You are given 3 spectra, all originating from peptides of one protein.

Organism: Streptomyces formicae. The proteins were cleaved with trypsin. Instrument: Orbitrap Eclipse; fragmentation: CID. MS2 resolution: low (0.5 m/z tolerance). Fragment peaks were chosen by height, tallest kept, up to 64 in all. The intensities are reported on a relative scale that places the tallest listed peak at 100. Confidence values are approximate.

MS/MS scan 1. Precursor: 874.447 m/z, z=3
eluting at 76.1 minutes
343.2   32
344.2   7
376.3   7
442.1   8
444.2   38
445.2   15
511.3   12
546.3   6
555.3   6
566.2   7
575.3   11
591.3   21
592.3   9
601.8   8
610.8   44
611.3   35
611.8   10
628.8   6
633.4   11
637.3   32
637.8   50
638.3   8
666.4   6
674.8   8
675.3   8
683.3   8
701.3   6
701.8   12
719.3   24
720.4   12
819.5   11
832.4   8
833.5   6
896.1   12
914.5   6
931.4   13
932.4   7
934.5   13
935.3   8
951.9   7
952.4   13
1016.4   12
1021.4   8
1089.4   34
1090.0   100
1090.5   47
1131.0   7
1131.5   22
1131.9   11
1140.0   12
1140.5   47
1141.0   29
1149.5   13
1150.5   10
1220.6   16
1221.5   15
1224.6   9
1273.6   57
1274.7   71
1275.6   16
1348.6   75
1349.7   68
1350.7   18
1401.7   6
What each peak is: 343.2 [y3], 444.2 [y4], 591.3 [y5], 719.3 [y6], 832.4 [y7], 1089.4 [y9], 1273.6 [y11], 637.8 [y11++], 1401.7 [y12], 701.8 [y12++], 376.3 [b1], 546.3 [b3], 633.4 [b4], 819.5 [b5], 934.5 [b6], 1021.4 [b7], 511.3 [b7++], 1149.5 [b8], 575.3 [b8++], 1220.6 [b9], 610.8 [b9++], 1348.6 [b10], 674.8 [b10++], 952.4 [b15++], 1016.4 [b16++], 1090.0 [b17++], 1140.5 [b18++], 1131.0 [b18-H2O++], 445.2 [y4 isotope], 592.3 [y5 isotope], 720.4 [y6 isotope], 935.3 [b6 isotope], 1150.5 [b8 isotope], 1221.5 [b9 isotope], 1349.7 [b10 isotope]
Best hit: [+304.2071]-ALGSWDSQAQPSQEIQFTPAR
Estimated probability: 99%
Next best: nothing close

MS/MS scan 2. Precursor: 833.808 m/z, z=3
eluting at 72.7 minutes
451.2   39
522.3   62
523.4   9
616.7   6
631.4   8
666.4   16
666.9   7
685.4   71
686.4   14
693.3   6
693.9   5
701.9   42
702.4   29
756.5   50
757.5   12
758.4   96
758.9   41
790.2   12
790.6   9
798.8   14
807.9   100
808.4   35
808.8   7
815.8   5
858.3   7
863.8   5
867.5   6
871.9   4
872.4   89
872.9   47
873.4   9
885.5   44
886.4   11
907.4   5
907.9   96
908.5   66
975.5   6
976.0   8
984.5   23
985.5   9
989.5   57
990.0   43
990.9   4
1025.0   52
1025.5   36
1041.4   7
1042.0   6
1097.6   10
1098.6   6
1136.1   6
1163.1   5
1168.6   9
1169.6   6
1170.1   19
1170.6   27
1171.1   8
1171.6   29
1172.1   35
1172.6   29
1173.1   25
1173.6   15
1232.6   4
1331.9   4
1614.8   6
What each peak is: 451.2 [y1], 522.3 [y2], 685.4 [y3], 756.5 [y4], 885.5 [y5], 984.5 [y6], 1097.6 [y7], 1168.6 [y8], 1041.4 [y16++], 1232.6 [b8], 616.7 [b8++], 1331.9 [b9], 666.4 [b9++], 701.9 [b10++], 758.4 [b11++], 1614.8 [b12], 807.9 [b12++], 872.4 [b13++], 907.9 [b14++], 989.5 [b15++], 1025.0 [b16++], 867.5 [y5-H2O], 523.4 [y2 isotope], 686.4 [y3 isotope], 757.5 [y4 isotope], 886.4 [y5 isotope], 985.5 [y6 isotope], 1098.6 [y7 isotope], 1169.6 [y8 isotope]
Best hit: [+304.2071]-LTGRDEQQVALVEAYAK[+304.2071]
Estimated probability: 99%
Next best: nothing close

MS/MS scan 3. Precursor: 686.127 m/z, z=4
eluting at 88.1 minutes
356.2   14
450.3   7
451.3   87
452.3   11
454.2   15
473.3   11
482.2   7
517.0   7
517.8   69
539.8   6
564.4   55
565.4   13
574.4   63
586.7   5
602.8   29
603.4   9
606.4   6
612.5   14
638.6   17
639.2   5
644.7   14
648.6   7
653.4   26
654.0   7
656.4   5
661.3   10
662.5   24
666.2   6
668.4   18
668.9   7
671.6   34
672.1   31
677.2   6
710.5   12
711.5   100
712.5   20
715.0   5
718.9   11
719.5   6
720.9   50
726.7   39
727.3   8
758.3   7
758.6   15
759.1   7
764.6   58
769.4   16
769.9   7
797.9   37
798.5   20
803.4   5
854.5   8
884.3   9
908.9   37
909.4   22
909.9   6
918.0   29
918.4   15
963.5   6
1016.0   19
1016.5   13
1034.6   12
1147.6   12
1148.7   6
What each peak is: 451.3 [y1], 564.4 [y2], 711.5 [y3], 356.2 [y3++], 454.2 [y5++], 718.9 [y10++], 769.4 [y11++], 797.9 [y12++], 854.5 [y13++], 963.5 [b6], 1034.6 [b7], 1147.6 [b8], 653.4 [b10++], 918.0 [b15++], 1016.0 [b17++], 908.9 [b15-H2O++], 452.3 [y1 isotope], 565.4 [y2 isotope], 712.5 [y3 isotope], 1148.7 [b8 isotope]
Best hit: [+304.2071]-VDITTEALGTDQDGNPVFLK[+304.2071]
Estimated probability: 99%
Next best: nothing close

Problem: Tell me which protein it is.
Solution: Aconitate hydratase (KY5_6133, A0A291QHG3).

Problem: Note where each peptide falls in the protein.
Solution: ALGSWDSQAQPSQEIQFTPAR (60-80), LTGRDEQQVALVEAYAK (320-336), VDITTEALGTDQDGNPVFLK (576-595).

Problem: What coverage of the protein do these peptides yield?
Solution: Sequence coverage: 58/904 residues, 6%.